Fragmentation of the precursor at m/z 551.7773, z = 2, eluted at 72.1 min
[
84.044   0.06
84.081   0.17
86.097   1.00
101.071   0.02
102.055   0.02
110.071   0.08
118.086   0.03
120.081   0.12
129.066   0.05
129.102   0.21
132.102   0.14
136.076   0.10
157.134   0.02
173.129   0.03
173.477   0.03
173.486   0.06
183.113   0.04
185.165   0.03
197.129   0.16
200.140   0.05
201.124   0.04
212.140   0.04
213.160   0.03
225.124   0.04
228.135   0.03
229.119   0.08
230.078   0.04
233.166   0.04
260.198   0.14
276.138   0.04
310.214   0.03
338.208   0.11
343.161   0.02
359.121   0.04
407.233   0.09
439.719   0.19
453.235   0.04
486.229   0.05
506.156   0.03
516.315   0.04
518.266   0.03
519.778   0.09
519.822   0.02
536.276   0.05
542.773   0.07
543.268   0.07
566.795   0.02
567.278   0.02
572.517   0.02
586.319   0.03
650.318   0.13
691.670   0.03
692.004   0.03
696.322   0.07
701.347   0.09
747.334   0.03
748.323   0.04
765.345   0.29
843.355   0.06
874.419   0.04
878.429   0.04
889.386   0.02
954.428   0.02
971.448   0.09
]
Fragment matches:
* 132.102 = y1
* 260.198 = y2
* 407.233 = y3
* 536.276 = y4
* 650.318 = y5
* 765.345 = y6
* 878.429 = y7
* 439.719 = y7++
* 225.124 = b2
* 338.208 = b3
* 453.235 = b4
* 567.278 = b5
* 696.322 = b6
* 843.355 = b7
* 971.448 = b8
* 486.229 = b8++
* 518.266 = y4-H2O
* 586.319 = y5-CH4SO
* 701.347 = y6-CH4SO
* 747.334 = y6-H2O
* 748.323 = y6-NH3
* 954.428 = b8-NH3
* 84.044 = a1
* 197.129 = a2
* 310.214 = a3
* 519.778 = precursor-CH4SO++
* 542.773 = precursor-H2O++
* 543.268 = precursor-NH3++
* 201.124 = int. LD-CO
* 229.119 = int. LD
* 230.078 = int. DN
* 276.138 = int. M[+15.9949]K
* 343.161 = int. LDN
* 359.121 = int. DNE
* 506.156 = int. DNEM[+15.9949]
* 84.081 = immonium K-NH3
* 86.097 = immonium L/I
* 101.071 = immonium Q
* 102.055 = immonium E
Proposed peptide: [-17.0265]-QILDNEM[+15.9949]KL
Probability: 99%
Not ruled out: n/a
Calculated mass: 1101.5376 Da
Precursor mass error: +2.2 ppm
Matched intensity: 75%
Backbone bonds with an ion: 7 of 8
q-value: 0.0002
Species: Homo sapiens
Observed mass: 1101.540 Da
Order not fixed by the main ion series: Q1-I2

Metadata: The sample derives from Homo sapiens. Sample conditions: run type: fraction series; strain: SK-N-MC expressing HLA-A*02:01; material: cells; health: Ewing sarcoma; treatment: interferon gamma; dose: 100 IU/mL; time: 24 h; extract: HLA class I peptides (bb7.2 immunoprecipitation); fraction: 1. No protease was added before measurement. Run on Orbitrap Fusion, fragmented with HCD.